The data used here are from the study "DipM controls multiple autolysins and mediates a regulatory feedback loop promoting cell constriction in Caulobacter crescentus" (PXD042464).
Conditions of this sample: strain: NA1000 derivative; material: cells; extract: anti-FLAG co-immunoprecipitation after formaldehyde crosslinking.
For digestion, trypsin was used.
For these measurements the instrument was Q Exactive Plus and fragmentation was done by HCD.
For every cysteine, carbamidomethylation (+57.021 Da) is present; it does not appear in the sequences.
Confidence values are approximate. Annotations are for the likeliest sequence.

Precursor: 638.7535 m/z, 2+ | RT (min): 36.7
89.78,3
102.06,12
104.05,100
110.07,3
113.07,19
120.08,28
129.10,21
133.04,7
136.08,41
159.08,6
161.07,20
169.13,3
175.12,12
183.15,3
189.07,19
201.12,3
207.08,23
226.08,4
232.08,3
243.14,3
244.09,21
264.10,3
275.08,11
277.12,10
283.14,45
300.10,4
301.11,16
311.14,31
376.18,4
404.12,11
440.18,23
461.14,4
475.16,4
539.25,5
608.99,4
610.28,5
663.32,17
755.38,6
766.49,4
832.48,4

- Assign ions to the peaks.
  y2 = 207.08 | y3 = 264.10 | b2 = 311.14 | b3 = 440.18 | b4 = 539.25 | b5 = 610.28 | y2-H2O = 189.07 | a2 = 283.14 | internal NE-H2O = 226.08 | internal AC = 232.08 | internal NE = 244.09 | internal CN = 275.08 | internal FE = 277.12 | internal NEG = 301.11 | internal FEV = 376.18 | internal CNE = 404.12 | internal CNEG = 461.14 | immonium E = 102.06 | immonium M = 104.05 | immonium F = 120.08 | immonium C(cam) = 133.04 | immonium Y = 136.08

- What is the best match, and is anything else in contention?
  - YFEVACNEGMG 99%

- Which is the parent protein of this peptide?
  Uncharacterized protein (CCNA_00398, A0A0H3C6R0), residues 79 to 89.

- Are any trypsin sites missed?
  No missed sites.